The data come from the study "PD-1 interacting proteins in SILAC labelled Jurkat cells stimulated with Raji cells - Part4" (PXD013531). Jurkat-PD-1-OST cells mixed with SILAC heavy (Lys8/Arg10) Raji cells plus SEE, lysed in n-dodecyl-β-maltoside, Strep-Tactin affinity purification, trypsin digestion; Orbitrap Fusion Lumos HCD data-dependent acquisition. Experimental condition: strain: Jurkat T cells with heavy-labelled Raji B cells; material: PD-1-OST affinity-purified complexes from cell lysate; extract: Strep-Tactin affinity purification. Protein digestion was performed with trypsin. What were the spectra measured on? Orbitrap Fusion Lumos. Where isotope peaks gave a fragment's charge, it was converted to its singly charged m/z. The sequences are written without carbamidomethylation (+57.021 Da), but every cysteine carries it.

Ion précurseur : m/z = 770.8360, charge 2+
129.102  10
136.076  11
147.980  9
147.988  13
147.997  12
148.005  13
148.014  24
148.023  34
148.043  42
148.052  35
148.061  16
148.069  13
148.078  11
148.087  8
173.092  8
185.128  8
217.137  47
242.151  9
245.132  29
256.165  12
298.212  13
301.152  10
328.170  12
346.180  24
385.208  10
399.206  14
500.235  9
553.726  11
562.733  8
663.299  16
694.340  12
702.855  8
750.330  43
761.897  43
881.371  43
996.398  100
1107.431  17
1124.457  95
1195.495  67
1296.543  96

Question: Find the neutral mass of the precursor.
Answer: Subtract 1.00728 from the m/z and multiply the result by 2: 1539.657 Da.

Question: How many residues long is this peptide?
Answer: It has 13 residues.

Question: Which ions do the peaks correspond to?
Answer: y1 = 185.13, y2 = 256.17, y3 = 385.21, y4 = 500.24, y5 = 663.30, y6 = 750.33, y7 = 881.37, y8 = 996.40, y9 = 1124.46, y9(2+) = 562.73, y10 = 1195.50, y11 = 1296.54, b2 = 245.13, b3 = 346.18, y9-NH3 = 1107.43, y9-H2O(2+) = 553.73, b3-H2O = 328.17, b4-H2O = 399.21, a2 = 217.14, internal-TA = 173.09, internal-TAQ = 301.15, immonium Y = 136.08

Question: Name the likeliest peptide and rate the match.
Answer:
1. MLTAQDMSYDEAR[Label:13C(6)15N(4)] | 99%